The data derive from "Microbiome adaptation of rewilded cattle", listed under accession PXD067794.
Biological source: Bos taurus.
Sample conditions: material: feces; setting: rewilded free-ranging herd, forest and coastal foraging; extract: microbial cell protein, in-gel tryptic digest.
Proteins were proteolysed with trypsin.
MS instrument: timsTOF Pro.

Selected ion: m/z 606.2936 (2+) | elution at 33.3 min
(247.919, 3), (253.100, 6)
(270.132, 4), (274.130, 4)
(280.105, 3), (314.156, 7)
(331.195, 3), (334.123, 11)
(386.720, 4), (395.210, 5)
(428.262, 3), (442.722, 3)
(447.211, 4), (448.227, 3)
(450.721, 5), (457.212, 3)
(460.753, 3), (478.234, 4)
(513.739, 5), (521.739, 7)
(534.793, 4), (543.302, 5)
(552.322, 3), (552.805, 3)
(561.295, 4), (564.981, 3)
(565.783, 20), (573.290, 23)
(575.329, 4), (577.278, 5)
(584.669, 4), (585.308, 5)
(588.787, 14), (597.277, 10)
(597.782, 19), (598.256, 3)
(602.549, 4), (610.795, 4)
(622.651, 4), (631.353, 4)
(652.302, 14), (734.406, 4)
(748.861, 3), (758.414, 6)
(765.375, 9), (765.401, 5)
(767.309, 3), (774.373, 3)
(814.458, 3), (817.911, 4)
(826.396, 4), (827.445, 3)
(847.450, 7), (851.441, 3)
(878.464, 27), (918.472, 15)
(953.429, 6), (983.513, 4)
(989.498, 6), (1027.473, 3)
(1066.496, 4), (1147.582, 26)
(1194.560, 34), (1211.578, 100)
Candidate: WM(+15.99)IIQEM(+15.99)TK
Match probability: 0.90
Runners-up: none in contention
Modifications: oxidation on M2 and oxidation on M7
Chemical formula: C53H86N12O16S2
Theoretical neutral mass: 1210.5726 Da
Intensity explained: 37%
Bond coverage: 3 of 8
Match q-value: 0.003
Measured neutral mass: 1210.573 Da
Residues whose order the peaks leave open: W1-M2, Q5-K9
Ions assigned:
334.123 → b2
447.211 → b3
597.277 → prec-H2O 2+
597.782 → prec-NH3 2+
652.302 → y5
765.375 → y6
878.464 → y7
1211.578 → prec